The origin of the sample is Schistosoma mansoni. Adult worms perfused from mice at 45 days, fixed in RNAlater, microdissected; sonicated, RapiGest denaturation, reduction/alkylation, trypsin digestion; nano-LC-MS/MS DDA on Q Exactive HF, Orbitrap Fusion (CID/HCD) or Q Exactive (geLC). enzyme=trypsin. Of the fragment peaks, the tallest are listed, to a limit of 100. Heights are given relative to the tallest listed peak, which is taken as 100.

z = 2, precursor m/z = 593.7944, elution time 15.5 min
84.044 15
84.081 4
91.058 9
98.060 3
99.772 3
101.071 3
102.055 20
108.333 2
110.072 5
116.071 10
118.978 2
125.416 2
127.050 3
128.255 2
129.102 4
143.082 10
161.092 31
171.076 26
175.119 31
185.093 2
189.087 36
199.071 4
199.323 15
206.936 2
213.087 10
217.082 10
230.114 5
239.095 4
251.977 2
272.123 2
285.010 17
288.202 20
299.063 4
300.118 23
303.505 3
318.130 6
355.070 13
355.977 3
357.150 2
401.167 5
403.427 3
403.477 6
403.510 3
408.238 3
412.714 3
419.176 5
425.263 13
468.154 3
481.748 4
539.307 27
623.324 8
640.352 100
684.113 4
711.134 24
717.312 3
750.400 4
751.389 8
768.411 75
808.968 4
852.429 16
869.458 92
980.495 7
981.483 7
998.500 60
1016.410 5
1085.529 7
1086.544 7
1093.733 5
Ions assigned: y1 at 175.119; y2 at 288.202; y3 at 425.263; y4 at 539.307; y5 at 640.352; y6 at 768.411; y7 at 869.458; y8 at 998.500; y9 at 1085.529; b2 at 189.087; b3 at 318.130; b4 at 419.176; y3-NH3 at 408.238; y5-NH3 at 623.324; y6-H2O at 750.400; y6-NH3 at 751.389; y7-NH3 at 852.429; y8-H2O at 980.495; y8-NH3 at 981.483; b2-H2O at 171.076; b3-H2O at 300.118; b4-H2O at 401.167; a2 at 161.092; internal SE-H2O at 199.071; internal SE at 217.082; internal TQ at 230.114; immonium E-H2O at 84.044; immonium Q at 101.071; immonium E at 102.055; immonium H at 110.072
Candidates, best first: {"TSETQTNHLR": "99%"}
Monoisotopic mass: 1185.5738 Da
Error: +0.4 ppm
Intensity explained: 77%
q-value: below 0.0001
Protein's organism: Schistosoma mansoni